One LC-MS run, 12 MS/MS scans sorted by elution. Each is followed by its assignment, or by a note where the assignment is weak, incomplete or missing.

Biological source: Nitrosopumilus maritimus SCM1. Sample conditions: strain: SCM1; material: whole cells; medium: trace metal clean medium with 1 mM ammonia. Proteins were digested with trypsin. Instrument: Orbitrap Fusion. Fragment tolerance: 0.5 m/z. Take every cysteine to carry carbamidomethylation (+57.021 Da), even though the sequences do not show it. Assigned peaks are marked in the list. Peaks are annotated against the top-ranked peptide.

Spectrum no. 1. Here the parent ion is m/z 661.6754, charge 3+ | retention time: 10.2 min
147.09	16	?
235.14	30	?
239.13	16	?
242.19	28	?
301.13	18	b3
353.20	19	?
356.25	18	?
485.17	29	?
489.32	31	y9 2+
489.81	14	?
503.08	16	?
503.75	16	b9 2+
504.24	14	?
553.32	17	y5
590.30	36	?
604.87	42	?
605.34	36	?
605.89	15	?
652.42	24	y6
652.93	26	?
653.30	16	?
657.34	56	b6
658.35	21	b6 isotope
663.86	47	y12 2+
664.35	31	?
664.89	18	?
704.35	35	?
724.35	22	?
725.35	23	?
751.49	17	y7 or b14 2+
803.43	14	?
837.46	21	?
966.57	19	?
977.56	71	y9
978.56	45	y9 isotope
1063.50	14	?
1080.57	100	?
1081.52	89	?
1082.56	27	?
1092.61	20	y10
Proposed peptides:
* GENIKDPHDPEVVAHVAR - good, 90%
Mods: none
Chemical formula: C85H135N27O28
Monoisotopic mass: 1981.9970 Da
Bonds covered: 6 of 17
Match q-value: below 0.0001

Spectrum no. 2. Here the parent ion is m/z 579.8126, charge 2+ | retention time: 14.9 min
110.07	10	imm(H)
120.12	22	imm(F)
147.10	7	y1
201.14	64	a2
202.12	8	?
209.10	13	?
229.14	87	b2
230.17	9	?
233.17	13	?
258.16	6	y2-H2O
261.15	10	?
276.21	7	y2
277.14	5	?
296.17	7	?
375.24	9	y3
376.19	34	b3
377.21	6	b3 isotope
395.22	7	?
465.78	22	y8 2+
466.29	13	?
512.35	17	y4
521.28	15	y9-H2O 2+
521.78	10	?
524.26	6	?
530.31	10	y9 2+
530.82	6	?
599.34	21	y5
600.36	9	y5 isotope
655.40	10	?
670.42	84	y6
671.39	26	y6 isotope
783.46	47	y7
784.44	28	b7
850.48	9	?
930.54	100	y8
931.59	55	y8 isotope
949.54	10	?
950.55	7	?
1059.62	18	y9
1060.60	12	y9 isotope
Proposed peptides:
* VEFLASHVEK - firm, 99%
Mods: none
Chemical formula: C53H83N13O16
Monoisotopic mass: 1157.6081 Da
Bonds covered: 9 of 9
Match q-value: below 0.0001

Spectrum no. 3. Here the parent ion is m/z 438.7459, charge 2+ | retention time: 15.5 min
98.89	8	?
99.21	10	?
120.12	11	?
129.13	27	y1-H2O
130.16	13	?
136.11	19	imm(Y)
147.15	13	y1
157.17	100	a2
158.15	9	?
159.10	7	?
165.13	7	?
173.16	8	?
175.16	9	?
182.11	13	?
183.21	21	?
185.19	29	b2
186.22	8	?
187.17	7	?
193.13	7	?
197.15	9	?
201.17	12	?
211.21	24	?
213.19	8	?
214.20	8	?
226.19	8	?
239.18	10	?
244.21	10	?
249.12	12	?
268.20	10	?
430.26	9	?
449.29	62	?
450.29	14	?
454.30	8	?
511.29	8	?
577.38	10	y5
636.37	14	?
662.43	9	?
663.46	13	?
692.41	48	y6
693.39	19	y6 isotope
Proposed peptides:
* LADYAPVK - good, 90%
Mods: none
Chemical formula: C41H65N9O12
Monoisotopic mass: 875.4753 Da
Bonds covered: 3 of 7
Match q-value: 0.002

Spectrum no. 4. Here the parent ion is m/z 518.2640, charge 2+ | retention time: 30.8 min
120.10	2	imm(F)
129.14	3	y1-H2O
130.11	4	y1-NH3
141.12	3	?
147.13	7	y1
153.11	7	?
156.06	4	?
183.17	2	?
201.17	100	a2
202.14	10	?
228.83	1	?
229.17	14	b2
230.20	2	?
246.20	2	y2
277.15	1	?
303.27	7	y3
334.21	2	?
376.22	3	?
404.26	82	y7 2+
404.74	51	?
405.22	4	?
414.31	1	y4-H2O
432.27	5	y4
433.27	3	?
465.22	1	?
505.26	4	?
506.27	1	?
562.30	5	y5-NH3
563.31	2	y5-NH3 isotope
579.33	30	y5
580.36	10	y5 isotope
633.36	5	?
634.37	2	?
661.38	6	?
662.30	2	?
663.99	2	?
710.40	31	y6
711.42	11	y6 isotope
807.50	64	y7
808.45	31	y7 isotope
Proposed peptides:
* DIPMFEGVK - firm, 99%
Mods: none
Chemical formula: C47H74N10O14S
Monoisotopic mass: 1034.5107 Da
Bonds covered: 7 of 8
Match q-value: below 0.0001

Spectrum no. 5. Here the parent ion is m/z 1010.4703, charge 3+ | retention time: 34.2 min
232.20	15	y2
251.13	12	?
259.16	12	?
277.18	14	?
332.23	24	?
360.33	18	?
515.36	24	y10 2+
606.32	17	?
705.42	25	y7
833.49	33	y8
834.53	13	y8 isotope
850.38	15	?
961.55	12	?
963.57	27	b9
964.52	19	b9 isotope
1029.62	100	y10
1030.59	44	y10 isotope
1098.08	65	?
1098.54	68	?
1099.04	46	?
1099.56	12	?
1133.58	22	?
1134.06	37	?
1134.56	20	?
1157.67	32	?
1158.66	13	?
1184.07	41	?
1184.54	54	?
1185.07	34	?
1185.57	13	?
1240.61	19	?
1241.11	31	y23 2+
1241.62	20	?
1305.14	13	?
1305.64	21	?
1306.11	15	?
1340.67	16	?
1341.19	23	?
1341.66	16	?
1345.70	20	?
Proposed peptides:
* KYSVAEITAPETYDEDGMPVQGGLMDGR - good, 90%
Mods: none
Chemical formula: C129H201N33O47S2
Monoisotopic mass: 3028.3794 Da
Bonds covered: 6 of 27
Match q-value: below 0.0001

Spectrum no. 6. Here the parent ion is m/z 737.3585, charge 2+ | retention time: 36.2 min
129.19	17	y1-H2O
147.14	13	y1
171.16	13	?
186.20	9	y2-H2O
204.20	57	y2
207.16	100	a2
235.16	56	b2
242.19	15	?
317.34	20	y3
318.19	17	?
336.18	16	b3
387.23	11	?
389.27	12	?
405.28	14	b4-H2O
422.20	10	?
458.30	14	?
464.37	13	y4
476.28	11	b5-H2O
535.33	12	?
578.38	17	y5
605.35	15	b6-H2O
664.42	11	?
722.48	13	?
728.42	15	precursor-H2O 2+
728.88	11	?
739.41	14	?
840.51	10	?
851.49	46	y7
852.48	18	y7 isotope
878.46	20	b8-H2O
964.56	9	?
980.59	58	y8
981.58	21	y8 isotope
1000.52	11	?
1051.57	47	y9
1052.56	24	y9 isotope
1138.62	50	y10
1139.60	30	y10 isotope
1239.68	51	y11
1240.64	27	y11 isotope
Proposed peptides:
* SFTSAELCNFIGK - firm, 99%
Mods: only the fixed ones
Chemical formula: C65H100N16O21S
Monoisotopic mass: 1472.6970 Da
Bonds covered: 10 of 12
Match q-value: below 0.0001

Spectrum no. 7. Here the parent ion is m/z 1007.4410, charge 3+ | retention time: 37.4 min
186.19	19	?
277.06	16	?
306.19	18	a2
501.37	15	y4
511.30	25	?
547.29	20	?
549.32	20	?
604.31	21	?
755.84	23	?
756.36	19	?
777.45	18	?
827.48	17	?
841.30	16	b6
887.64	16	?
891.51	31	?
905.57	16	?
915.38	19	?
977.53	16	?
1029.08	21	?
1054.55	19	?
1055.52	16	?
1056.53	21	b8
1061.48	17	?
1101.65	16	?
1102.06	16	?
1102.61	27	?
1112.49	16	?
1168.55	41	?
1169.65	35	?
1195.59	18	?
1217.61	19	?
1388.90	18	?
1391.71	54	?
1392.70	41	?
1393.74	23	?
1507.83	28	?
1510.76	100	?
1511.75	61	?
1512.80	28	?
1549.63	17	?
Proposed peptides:
* WFDDNYSQYSSIGQAVDFHDSGEPQK - tentative, 60%
* other - tentative, 40%

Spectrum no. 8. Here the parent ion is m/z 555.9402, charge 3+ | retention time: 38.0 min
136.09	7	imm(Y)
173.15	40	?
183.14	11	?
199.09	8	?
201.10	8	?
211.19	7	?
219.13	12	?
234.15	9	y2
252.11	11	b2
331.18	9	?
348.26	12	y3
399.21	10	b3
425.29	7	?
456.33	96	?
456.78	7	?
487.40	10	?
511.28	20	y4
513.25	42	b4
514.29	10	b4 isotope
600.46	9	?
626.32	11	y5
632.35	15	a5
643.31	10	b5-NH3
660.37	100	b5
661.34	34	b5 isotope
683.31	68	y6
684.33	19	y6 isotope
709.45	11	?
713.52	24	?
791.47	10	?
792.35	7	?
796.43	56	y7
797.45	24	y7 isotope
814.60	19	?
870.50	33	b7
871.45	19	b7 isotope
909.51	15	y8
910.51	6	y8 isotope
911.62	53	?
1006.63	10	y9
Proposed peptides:
* HNFNFPLLGDYNSK - firm, 99%
Mods: none
Chemical formula: C77H108N20O22
Monoisotopic mass: 1664.7947 Da
Bonds covered: 11 of 13
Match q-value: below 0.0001

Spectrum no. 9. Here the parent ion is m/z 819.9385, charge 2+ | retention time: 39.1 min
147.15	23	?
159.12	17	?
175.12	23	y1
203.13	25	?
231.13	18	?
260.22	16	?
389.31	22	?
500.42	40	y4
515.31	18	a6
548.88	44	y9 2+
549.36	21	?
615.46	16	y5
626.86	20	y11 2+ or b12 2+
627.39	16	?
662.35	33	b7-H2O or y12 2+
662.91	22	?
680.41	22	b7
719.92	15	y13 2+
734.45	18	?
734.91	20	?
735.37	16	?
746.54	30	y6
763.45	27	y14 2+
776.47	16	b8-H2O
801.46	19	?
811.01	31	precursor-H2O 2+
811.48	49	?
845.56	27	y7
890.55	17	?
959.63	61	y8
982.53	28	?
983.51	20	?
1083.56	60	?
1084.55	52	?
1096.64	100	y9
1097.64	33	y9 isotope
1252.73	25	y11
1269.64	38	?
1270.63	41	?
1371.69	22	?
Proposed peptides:
* LSDAGVHNVMDLIVR - firm, 99%
Mods: none
Chemical formula: C70H119N21O22S
Monoisotopic mass: 1637.8559 Da
Bonds covered: 10 of 14
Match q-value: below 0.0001

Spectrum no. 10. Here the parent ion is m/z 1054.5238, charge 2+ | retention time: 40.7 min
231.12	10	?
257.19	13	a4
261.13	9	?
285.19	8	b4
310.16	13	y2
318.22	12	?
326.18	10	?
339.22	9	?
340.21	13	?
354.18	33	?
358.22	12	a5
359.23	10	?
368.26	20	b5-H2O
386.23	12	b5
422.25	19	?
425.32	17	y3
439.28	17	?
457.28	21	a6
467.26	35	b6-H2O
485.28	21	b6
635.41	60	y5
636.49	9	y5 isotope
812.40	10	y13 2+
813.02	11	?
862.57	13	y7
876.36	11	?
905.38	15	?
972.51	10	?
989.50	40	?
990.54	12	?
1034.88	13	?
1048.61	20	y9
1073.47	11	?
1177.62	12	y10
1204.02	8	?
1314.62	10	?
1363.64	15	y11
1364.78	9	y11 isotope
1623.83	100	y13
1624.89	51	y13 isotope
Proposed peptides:
* GGGITVPYWEGENIPIDYK - firm, 99%
Mods: none
Chemical formula: C98H142N22O30
Monoisotopic mass: 2107.0262 Da
Bonds covered: 10 of 18
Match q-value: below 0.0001

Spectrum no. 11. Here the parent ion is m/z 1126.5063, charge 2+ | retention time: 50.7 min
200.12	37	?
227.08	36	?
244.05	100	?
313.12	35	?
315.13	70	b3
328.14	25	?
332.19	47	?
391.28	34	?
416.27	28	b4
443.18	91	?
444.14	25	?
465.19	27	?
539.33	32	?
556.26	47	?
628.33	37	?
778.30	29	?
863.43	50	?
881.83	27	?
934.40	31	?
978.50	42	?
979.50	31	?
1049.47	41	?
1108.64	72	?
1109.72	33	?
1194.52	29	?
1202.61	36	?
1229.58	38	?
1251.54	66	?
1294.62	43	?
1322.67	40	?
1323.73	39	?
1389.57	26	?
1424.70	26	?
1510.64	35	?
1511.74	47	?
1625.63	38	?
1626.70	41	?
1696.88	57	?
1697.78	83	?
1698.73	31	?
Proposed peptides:
* NSLTFFMGGDNFMVVASDDGK - tentative, 60%
* other - tentative, 40%

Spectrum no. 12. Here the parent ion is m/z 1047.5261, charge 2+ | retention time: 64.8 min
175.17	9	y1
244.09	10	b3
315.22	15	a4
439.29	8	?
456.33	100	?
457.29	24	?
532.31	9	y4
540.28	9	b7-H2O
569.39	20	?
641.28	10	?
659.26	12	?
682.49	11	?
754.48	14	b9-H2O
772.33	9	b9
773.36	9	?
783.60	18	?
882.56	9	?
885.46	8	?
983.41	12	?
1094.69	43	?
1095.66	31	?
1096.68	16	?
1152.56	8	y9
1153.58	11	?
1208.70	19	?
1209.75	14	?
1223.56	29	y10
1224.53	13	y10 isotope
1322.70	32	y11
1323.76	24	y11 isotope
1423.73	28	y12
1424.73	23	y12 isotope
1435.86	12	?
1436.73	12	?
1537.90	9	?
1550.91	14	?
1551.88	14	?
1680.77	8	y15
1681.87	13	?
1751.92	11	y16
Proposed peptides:
* VSGVAGSITVADENYVELDR - good, 90%
Mods: none
Chemical formula: C89H144N24O34
Monoisotopic mass: 2093.0277 Da
Bonds covered: 9 of 19
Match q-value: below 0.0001